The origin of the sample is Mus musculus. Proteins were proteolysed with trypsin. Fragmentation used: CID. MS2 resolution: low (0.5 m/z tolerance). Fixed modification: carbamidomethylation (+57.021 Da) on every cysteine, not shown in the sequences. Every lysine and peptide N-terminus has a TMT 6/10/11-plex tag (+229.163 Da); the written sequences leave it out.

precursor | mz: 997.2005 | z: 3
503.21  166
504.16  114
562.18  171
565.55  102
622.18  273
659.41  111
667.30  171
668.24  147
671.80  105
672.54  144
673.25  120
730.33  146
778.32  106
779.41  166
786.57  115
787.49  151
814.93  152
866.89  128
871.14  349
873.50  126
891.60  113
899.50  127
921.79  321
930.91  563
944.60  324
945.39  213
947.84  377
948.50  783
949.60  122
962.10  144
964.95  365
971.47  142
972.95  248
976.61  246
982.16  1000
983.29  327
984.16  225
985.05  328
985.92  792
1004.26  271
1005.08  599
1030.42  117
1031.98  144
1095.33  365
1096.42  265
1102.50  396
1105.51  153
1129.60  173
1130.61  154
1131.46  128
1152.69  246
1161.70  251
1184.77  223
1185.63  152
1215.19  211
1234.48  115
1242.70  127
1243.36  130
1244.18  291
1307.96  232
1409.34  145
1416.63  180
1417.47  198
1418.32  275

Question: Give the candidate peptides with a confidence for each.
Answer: NYDMNDLPGPPSKPQVTDVSK
Posterior probability: 99%

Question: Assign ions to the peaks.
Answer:
503.21: y7++
562.18: y3
622.18: b3
730.33: y9++
778.32: y5
871.14: y12++
899.50: y13++
944.60: b13++
948.50: y14++
982.16: b6
983.29: b6 isotope
1005.08: y15++
1095.33: b7
1096.42: b7 isotope
1102.50: y8
1184.77: y18++

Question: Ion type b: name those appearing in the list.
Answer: b3, b6, b7 and b13.

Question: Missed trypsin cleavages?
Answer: Missed cleavages: none.

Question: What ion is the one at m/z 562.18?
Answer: Peak at m/z 562.18, assigned y3: the last 3 residues (VSK), charge 1+.